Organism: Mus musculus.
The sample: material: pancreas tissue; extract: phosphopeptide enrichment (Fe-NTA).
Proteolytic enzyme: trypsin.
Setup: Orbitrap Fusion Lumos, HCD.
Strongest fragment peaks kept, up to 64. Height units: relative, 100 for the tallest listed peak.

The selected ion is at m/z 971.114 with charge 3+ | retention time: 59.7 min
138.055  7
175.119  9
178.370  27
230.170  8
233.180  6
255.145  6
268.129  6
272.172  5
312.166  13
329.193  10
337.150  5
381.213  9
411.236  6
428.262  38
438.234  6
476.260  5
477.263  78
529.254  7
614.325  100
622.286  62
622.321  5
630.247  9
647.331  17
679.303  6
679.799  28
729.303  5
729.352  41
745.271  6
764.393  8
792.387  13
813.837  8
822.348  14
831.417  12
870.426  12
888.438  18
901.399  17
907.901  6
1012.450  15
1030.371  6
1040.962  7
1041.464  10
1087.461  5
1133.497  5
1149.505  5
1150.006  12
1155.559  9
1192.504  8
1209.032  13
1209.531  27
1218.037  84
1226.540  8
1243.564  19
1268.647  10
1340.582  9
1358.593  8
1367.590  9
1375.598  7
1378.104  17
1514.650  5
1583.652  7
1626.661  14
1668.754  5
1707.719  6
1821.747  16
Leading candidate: (tmtpro)-GDP(ox)GPSGPP(ox)GIP(ox)GDDGERGDDGEVGPR
Reliability: 70%
Neutral mass: 2910.320 Da
Peak labels: {"175.119": "y1", "255.145": "y2-NH3", "268.129": "internal-P(ox)GP", "272.172": "y2", "312.166": "y3-NH3", "329.193": "y3", "381.213": "internal-PP(ox)GI", "411.236": "y4-NH3", "428.262": "y4", "477.263": "b2", "529.254": "y10^2", "614.325": "y6", "622.286": "y12^2", "647.331": "b4", "679.799": "y13^2", "729.352": "y7", "813.837": "y16-NH3^2", "822.348": "y16^2", "831.417": "b6", "870.426": "b7-H2O", "888.438": "b7", "901.399": "y9", "1012.450": "y20^2", "1040.962": "y21^2", "1041.464": "y21^2 M+1", "1149.505": "b21^2", "1150.006": "b21^2 M+1", "1155.559": "b10", "1209.032": "y25-H2O^2", "1209.531": "y25-NH3^2", "1218.037": "y25^2", "1226.540": "y12-NH3", "1243.564": "y12", "1268.647": "b11", "1340.582": "y13-H2O", "1358.593": "y13", "1626.661": "y16-NH3", "1668.754": "b15"}